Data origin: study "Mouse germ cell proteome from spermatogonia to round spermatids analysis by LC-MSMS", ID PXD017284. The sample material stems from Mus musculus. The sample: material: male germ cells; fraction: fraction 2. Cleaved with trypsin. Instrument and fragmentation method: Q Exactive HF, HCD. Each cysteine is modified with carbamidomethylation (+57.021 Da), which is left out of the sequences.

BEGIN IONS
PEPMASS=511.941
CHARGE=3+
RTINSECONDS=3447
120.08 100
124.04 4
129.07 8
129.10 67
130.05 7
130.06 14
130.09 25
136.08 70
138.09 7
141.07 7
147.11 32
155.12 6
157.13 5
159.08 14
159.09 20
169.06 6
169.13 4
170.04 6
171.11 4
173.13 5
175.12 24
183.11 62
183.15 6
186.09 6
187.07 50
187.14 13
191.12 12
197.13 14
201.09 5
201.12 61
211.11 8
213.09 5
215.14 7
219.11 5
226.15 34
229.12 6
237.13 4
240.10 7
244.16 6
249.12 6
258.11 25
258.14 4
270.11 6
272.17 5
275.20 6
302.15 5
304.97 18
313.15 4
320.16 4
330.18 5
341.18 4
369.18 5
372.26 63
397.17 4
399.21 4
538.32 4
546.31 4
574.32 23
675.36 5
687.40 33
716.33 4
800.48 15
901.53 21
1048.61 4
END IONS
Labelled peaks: 147.11 = y1 +K | 275.20 = y2 +K | 372.26 = y3 +P | 574.32 = y5 +SD | 687.40 = y6 +L | 800.48 = y7 +I | 901.53 = y8 +T | 1048.61 = y9 +F | 229.12 = b2 +EV | 129.10 = y1-H2O | 130.09 = y1-NH3 | 211.11 = b2-H2O | 397.17 = b4-H2O | 716.33 = b7-H2O | 201.12 = a2 | 258.14 = a3 | 240.10 = internal-GEA-H2O | 258.11 = internal-GEA | 302.15 = internal-AFT-H2O | 320.16 = internal-AFT | 341.18 = internal-DPK | 120.08 = imm. F
Assignment: EVGEAFTILSDPKK
How sure: 99%
Modifications: none | Intensity explained: 51% | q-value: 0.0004 | Protein: DnaJ homolog subfamily C member 7 (Dnajc7, Q9QYI3) | Position in protein: 430-443 | Taxon: Mus musculus